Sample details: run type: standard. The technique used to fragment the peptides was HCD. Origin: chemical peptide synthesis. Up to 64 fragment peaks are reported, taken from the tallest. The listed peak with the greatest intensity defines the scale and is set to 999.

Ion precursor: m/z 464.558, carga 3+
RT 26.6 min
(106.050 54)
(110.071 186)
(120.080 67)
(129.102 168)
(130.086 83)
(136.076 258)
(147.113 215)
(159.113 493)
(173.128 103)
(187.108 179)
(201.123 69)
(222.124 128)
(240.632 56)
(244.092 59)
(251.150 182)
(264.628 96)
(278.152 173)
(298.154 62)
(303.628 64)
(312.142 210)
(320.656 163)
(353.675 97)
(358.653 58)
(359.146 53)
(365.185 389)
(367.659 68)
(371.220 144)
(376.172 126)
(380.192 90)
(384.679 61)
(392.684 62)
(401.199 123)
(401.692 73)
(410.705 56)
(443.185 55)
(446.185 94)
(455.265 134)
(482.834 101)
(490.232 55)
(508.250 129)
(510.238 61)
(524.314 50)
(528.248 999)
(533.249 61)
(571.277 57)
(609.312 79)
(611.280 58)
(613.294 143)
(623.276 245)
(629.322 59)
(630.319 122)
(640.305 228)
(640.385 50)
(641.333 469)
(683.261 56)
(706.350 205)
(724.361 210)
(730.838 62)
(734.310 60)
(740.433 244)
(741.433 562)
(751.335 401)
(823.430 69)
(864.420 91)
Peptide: IHEQDQLYSMK
Confidence in the match: firm, 99%
Elemental formula: C60H94N16O20S; Bond coverage: 9 of 10; Order taken from the database: I1-H2
Interpreted peaks:
| m/z | ion |
|---|---|
| 110.071 | immonium H |
| 129.102 | y1-H2O |
| 130.086 | y1-NH3 |
| 136.076 | immonium Y |
| 147.113 | y1 |
| 244.092 | int QD |
| 251.150 | b2 |
| 264.628 | y4(2+) |
| 278.152 | y2 |
| 303.628 | b5-NH3(2+) |
| 312.142 | b5(2+) |
| 365.185 | y3 |
| 367.659 | b6-NH3(2+) |
| 376.172 | b6(2+) |
| 380.192 | b3 |
| 508.250 | b4 |
| 510.238 | y4-H2O |
| 528.248 | y4 |
| 623.276 | b5 |
| 641.333 | y5 |
| 734.310 | b6-NH3 |
| 751.335 | b6 |
| 864.420 | b7 |